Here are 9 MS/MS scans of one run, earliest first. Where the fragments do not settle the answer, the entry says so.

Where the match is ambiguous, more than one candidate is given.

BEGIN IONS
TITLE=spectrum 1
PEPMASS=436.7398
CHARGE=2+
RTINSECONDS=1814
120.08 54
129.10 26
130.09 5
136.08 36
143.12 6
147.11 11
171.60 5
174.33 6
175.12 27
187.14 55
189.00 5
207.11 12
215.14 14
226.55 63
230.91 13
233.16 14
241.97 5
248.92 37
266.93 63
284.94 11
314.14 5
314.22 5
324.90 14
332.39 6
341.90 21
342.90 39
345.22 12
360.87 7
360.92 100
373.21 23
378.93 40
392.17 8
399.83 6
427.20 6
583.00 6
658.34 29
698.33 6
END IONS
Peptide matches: unassigned

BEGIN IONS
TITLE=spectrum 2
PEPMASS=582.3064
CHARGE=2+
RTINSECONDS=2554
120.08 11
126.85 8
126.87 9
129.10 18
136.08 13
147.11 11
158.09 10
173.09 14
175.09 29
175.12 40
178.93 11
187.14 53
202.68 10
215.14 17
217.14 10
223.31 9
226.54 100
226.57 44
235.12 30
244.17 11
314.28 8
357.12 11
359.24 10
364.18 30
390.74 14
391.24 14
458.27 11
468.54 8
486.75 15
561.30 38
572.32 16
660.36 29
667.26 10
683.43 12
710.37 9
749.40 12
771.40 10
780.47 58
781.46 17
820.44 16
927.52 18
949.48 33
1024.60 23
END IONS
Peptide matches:
* TIEAGSFVSPR	good
Precursor error: +0.0 ppm
Explained intensity: 23%
Bond coverage: 5 of 10
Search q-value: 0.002
Order not fixed by the main ion series: T1-I2, G5-F7, V8-P10
Peak identities: 187.14 is a2, 175.12 is y1, 949.48 is y9, 215.14 is b2, 820.44 is y8, 749.40 is y7, 458.27 is y4, 120.08 is imm F, 158.09 is y1-NH3

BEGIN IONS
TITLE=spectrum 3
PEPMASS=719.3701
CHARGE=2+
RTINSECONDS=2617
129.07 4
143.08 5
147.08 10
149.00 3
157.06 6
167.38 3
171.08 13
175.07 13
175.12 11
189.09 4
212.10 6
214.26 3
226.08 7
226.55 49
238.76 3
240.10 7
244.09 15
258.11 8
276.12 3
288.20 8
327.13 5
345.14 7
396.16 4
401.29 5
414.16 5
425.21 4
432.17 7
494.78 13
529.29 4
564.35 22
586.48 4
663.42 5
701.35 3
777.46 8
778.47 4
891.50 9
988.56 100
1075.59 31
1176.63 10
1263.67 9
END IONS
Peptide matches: none found

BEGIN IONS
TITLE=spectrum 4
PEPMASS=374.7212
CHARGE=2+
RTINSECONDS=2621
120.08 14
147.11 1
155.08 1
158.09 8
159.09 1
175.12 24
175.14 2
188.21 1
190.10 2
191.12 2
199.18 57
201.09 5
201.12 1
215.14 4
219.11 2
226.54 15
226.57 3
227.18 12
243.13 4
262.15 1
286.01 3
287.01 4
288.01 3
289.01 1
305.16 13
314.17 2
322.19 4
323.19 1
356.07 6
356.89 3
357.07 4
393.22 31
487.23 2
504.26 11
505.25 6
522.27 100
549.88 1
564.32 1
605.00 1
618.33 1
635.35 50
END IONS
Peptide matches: unidentified

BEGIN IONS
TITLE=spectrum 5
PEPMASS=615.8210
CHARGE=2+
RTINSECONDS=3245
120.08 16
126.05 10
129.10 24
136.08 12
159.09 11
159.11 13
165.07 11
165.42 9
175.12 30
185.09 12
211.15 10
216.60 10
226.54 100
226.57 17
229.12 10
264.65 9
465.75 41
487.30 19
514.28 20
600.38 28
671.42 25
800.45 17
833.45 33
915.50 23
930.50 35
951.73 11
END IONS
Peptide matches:
* SDLDEAIALQR	firm
Precursor error: +1.8 ppm
Explained intensity: 26%
Bond coverage: 6 of 10
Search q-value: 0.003
Order not fixed by the main ion series: S1-L3, A8-Q10
Peak identities: 175.12 is y1, 600.38 is y5, 671.42 is y6, 915.50 is y8, 487.30 is y4, 800.45 is y7

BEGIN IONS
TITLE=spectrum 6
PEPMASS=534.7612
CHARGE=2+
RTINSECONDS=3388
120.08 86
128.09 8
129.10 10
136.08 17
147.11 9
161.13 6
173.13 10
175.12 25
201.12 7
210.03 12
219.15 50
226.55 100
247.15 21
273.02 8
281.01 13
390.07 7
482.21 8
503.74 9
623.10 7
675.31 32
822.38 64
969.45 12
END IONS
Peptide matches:
* VFFSSYYR	good
Precursor error: +0.2 ppm
Explained intensity: 59%
Bond coverage: 4 of 7
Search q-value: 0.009
Order not fixed by the main ion series: S4-Y7
Peak identities: 120.08 is imm F, 822.38 is y6, 219.15 is a2, 675.31 is y5, 175.12 is y1, 247.15 is b2, 136.08 is imm Y, 969.45 is y7

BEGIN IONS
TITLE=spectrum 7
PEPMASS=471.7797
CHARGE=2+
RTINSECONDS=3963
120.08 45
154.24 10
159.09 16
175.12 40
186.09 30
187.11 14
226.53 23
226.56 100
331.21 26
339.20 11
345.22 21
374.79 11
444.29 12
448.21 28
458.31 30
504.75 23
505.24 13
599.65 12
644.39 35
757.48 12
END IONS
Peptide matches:
* ANLWLGIR	good
Precursor error: +0.2 ppm
Explained intensity: 36%
Bond coverage: 5 of 7
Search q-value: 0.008
Order not fixed by the main ion series: A1-N2, G6-I7
Peak identities: 175.12 is y1, 644.39 is y5, 186.09 is b2, 458.31 is y4, 345.22 is y3, 159.09 is imm W, 757.48 is y6

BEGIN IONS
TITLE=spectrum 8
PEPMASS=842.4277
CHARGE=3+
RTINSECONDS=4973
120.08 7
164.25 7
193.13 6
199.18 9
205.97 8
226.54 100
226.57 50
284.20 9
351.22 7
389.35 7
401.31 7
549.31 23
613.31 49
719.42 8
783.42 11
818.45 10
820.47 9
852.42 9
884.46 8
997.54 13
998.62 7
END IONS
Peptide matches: none found

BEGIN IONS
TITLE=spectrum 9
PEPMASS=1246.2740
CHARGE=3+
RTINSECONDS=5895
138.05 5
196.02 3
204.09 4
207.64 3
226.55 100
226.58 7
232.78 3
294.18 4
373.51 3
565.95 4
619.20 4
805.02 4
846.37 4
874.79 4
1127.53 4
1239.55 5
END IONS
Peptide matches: unassigned

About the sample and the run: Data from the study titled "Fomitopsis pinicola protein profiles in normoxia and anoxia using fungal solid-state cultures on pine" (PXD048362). Sample origin: Fomitopsis pinicola. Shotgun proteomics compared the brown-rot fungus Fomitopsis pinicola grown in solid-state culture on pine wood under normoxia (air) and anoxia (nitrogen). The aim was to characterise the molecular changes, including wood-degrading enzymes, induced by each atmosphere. Proteins run briefly into SDS-PAGE, excised as a single band, trypsin digested; peptides analysed by LC-MS/MS on an Orbitrap (Q-Exactive HF / Exploris 480). Protein cleavage by trypsin. Instrument | Orbitrap Exploris 480.